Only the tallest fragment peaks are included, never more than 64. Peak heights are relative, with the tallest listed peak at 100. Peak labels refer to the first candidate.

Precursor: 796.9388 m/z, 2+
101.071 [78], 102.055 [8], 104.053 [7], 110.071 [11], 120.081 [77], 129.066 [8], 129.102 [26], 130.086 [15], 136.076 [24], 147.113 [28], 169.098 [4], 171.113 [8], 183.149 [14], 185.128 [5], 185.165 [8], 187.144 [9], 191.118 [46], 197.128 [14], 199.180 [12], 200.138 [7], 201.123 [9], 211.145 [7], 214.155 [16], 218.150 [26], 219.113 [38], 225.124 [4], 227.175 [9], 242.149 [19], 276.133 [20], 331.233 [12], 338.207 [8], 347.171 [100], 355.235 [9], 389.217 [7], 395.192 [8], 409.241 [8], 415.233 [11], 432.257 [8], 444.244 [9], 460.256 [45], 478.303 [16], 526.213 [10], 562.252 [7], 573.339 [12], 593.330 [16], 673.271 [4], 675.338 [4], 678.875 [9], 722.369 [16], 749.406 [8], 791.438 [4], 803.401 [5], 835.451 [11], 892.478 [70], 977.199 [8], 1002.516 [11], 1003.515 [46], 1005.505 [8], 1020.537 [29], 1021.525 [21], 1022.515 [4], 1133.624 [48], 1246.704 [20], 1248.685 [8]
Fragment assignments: 101.07: imm(Q); 102.06: imm(E); 120.08: imm(F); 129.10: y1-H2O; 130.09: y1-NH3; 147.11: y1; 171.11: int. GL; 185.13: int. IA; 191.12: a2; 199.18: int. LL-CO; 200.14: y2-H2O; 201.12: y2-NH3; 214.16: int. QL-CO; 218.15: y2; 219.11: b2; 227.18: int. LL; 242.15: int. QL; 276.13: int. FQ; 331.23: y3; 347.17: b3; 355.24: int. QLL; 389.22: int. FQL; 432.26: a4; 460.26: b4; 478.30: y4; 573.34: b5; 593.33: y5; 678.88: y12-H2O++; 722.37: y6; 835.45: y7; 892.48: y8; 1003.52: y9-NH3; 1020.54: y9; 1133.62: y10; 1246.70: y11
Peptide call: AFQLLQGLEDFIAK, confident
Theoretical neutral mass: 1591.8610 Da | Explained intensity: 78% | Protein match: Cytochrome P450 2A6 (CYP2A6, P11509) | Position in protein: 237-250 | Taxon: Homo sapiens | Observed mass: 1591.863 Da | Stretches of unproven order: A1-F2

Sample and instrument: The sample was obtained from Homo sapiens. Recorded for this sample: method: Q Exactive, LC-MS/MS. Tandem mass spectra were obtained by HCD.